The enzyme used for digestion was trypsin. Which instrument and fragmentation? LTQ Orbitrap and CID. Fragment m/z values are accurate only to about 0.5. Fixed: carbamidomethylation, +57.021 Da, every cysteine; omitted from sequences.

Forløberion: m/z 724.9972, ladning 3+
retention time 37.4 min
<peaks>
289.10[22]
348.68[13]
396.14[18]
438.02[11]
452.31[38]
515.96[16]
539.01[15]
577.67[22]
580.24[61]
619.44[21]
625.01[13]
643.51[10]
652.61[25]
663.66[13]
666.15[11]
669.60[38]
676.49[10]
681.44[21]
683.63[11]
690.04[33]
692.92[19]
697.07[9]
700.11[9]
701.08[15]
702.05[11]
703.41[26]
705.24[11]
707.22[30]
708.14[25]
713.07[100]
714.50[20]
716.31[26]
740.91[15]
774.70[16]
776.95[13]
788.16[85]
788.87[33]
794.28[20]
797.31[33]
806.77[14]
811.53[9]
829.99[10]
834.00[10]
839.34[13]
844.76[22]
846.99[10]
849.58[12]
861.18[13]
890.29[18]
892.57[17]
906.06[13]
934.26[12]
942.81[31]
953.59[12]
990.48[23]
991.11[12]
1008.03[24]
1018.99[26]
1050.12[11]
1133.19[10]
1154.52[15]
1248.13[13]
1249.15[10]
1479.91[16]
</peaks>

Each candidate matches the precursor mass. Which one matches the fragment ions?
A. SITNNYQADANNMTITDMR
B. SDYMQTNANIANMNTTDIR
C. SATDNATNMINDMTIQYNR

C, which is SATDNATNMINDMTIQYNR. In terms of matched b and y ions, the counts are 4 for A, 3 for B and 13 for C.

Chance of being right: 0.99
Fragment assignments:
289.10: y2
452.31: y3
577.67: y9++
580.24: y4
625.01: b12++
690.04: b13++
700.11: y11++
740.91: b14++
788.16: b15-H2O++
794.28: y6
797.31: b15++
861.18: b16++
942.81: b17++
1008.03: y17++
1154.52: y9